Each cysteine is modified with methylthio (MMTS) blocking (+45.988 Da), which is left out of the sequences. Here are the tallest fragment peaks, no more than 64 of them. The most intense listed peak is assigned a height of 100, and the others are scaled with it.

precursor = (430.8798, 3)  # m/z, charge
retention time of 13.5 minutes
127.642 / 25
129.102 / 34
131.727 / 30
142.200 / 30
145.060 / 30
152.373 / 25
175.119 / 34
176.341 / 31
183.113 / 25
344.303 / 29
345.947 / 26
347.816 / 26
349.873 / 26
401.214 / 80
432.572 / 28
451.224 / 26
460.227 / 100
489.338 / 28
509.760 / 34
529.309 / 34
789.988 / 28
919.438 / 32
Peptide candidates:
  GSQVSDTSKPER [firm, 99%]
Mods: none | Molecular formula: C51H87N17O22 | Monoisotopic mass: 1289.6212 Da | Mass error: -2.8 ppm | Cleavages seen: 6 of 11 | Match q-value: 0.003
Assigned peaks: [(145.060, "b2"), (175.119, "y1"), (401.214, "y3"), (451.224, "y8-H2O++"), (460.227, "y8++"), (509.760, "y9++"), (529.309, "y4"), (919.438, "y8")]

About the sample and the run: The sample comes from Marchantia polymorpha. The digesting enzyme was trypsin. Data were collected with HCD fragmentation on Orbitrap Exploris 480.